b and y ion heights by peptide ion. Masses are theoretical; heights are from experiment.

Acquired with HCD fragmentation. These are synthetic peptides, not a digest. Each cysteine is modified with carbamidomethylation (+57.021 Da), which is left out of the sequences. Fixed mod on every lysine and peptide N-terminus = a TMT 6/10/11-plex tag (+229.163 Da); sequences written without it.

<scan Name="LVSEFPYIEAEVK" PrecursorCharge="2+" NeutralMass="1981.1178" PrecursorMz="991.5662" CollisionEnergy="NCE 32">
<Mz>343.254 376.276 442.323 475.344 529.355 589.337 604.387 658.397 662.871 675.424 804.466 805.466 902.518 917.551 1065.582 1080.614 1177.667 1178.666 1307.708 1324.735 1378.746 1453.778 1507.788 1540.810 1606.857 1639.878</Mz>
<height>6699 6000 6000 4199 2500 300 1899 9101 300 3501 3401 9999 500 1400 1700 700 8500 3899 1300 2500 600 700 1200 2500 700 1500</height>
<annotation>"b1" "y1" "b2" "y2" "b3" "y8++" "y3" "b4" "y9++" "y4" "y5" "b5" "b6" "y6" "b7" "y7" "y8" "b8" "b9" "y9" "b10" "y10" "b11" "y11" "b12" "y12"</annotation>
</scan>

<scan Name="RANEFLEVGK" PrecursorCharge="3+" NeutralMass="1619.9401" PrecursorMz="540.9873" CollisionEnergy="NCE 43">
<Mz>193.639 286.179 350.701 376.276 386.271 424.235 433.297 457.308 480.777 532.366 545.298 571.351 594.832 623.343 661.408 700.394 774.492 847.462 921.561 960.546 1089.589</Mz>
<height>600 1200 8500 1800 600 4399 9999 200 1800 4499 2800 600 100 100 2700 2400 700 1300 200 400 800</height>
<annotation>"b1++" "b3++" "b4++" "y1" "b1" "b5++" "y2" "b2" "b6++" "y3" "b7++" "b3" "b8++" "b9++" "y4" "b4" "y5" "b5" "y6" "b6" "b7"</annotation>
</scan>

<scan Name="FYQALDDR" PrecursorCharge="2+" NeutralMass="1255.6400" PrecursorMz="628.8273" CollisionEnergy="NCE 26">
<Mz>175.119 290.146 377.239 405.173 540.302 589.294 668.361 717.353 739.398 852.482 880.416 967.509 1082.536</Mz>
<height>3501 9999 900 200 600 200 700 200 1000 800 800 7597 2199</height>
<annotation>"y1" "y2" "b1" "y3" "b2" "y5" "b3" "y6" "b4" "b5" "y7" "b6" "b7"</annotation>
</scan>

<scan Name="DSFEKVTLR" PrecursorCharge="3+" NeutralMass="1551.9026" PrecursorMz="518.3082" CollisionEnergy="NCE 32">
<Mz>175.119 288.203 345.197 389.251 423.292 432.229 487.813 488.319 533.303 561.348 579.298 582.837 604.864 633.361 689.903 708.340</Mz>
<height>9999 870 3044 435 2610 870 435 870 7392 870 1305 6523 6957 7826 6523 1739</height>
<annotation>"y1" "y2" "b1" "y3" "y5++" "b2" "y6++" "y4" "b5++" "y7++" "b3" "b6++" "y8++" "b7++" "b8++" "b4"</annotation>
</scan>

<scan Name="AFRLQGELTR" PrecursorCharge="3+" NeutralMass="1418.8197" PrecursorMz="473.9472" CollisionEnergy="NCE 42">
<Mz>175.119 276.167 301.207 302.692 359.234 389.251 423.263 448.276 451.774 486.783 516.295 518.293 560.317 572.837 575.315 703.373 717.461 816.457 1031.583</Mz>
<height>9999 1899 5497 2199 300 3401 700 3701 1800 300 7201 1000 700 700 4699 2099 300 1800 300</height>
<annotation>"y1" "y2" "b1" "b3++" "b4++" "y3" "b5++" "b2" "b6++" "y8++" "b7++" "y4" "y9++" "b8++" "y5" "y6" "b4" "y7" "b7"</annotation>
</scan>